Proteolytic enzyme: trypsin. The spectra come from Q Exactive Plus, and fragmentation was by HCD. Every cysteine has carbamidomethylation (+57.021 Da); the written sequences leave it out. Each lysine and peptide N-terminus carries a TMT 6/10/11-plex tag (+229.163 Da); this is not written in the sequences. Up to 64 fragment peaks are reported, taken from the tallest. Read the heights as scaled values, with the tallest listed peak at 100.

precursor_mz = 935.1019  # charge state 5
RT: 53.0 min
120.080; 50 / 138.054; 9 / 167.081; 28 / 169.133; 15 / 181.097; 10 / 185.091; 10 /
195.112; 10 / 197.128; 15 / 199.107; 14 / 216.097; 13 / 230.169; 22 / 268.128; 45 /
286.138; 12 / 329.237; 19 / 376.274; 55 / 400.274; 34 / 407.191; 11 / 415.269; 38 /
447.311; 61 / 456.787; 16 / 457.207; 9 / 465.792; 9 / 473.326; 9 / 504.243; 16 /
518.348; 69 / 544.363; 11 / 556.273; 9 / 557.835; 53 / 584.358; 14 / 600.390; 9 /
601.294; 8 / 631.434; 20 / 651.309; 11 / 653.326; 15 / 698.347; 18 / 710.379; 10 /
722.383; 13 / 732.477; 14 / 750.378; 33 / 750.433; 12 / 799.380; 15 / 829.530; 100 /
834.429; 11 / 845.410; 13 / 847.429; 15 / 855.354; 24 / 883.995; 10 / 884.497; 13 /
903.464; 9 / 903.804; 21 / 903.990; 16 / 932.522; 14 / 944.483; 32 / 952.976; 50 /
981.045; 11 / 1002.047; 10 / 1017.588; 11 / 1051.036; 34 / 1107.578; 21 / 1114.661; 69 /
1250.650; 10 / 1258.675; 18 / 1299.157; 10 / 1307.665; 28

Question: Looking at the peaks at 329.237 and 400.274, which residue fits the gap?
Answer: The gap is 71.037, which matches alanine (A), residue mass 71.037.

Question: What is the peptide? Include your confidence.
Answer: VAPSPS(+79.97)PLLEHCPPLPVISQANPPPPPPDFVPSTPTLAAK, probability 98%

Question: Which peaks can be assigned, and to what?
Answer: imm F = 120.080, internal-PS-H2O = 167.081, internal-PV-CO = 169.133, internal-TP-H2O = 181.097, internal-PS = 185.091, internal-PP = 195.112, internal-PV = 197.128, internal-TP = 199.107, internal-SQ = 216.097, whole tag = 230.169, internal-PST-H2O = 268.128, internal-PST = 286.138, b1 = 329.237, y1 = 376.274, b2 = 400.274, internal-PPPD = 407.191, y6++ = 415.269, y2 = 447.311, y7-H2O++ = 456.787, internal-PPDF = 457.207, y7++ = 465.792, internal-PPPPD = 504.243, y3 = 518.348, internal-PPDFV = 556.273, y9++ = 557.835, b4 = 584.358, internal-PPPPPD = 601.294, y4 = 631.434, internal-PPPPDF = 651.309, internal-PPPDFV = 653.326, y5 = 732.477, b6-H3PO4 = 750.433, b12++ = 799.380, y6 = 829.530, y15++ = 883.995, y15++ isotope = 884.497, b15-H3PO4++ = 903.990, y16++ = 932.522, b15++ = 952.976, y17++ = 981.045, b17-H3PO4++ = 1002.047, b17++ = 1051.036, b18++ = 1107.578, y9 = 1114.661, b21++ = 1250.650, b22-H3PO4++ = 1258.675, b22-NH3++ = 1299.157, b22++ = 1307.665

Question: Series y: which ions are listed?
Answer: y1, y2, y3, y4, y5, y6, y7, y9, y15, y16 and y17.